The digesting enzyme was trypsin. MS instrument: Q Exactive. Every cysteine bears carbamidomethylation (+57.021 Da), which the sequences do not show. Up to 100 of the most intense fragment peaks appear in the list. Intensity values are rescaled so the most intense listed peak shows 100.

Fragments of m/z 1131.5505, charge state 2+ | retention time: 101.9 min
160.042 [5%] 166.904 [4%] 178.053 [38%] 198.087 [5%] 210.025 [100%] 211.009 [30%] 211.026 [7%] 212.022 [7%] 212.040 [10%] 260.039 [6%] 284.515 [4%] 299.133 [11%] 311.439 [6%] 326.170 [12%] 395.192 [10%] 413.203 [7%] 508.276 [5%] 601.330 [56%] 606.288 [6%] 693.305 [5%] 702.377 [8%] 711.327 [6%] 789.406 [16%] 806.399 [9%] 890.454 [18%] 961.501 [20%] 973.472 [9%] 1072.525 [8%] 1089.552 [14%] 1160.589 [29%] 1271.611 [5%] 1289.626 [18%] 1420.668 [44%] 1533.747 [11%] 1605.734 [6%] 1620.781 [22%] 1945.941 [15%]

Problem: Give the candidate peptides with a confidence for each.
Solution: GASTPDLSIMEAQATSTPQGATK
Match probability: 99%

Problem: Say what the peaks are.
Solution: b3-H2O (198.09), b4-H2O (299.13), int(PDL) (326.17), int(PDLS) (413.20), y6 (601.33), y7 (702.38), b8-H2O (711.33), y8 (789.41), y9 (890.45), y10 (961.50), b10 (973.47), y11-NH3 (1072.53), y11 (1089.55), y12 (1160.59), y13-H2O (1271.61), y13 (1289.63), y14 (1420.67), y15 (1533.75), y16 (1620.78), y19 (1945.94)

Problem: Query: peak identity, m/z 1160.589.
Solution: m/z 1160.589 corresponds to y12, i.e. the last 12 residues (AQATSTPQGATK), charge 1+.

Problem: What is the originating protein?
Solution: CG3509 protein (CG3509, A0APA7), residues 324 to 346; the same sequence is also encoded elsewhere (other genes: 1).

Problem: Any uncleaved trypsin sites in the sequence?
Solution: None were missed.

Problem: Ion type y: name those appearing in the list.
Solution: y6, y7, y8, y9, y10, y11, y12, y13, y14, y15, y16 and y19.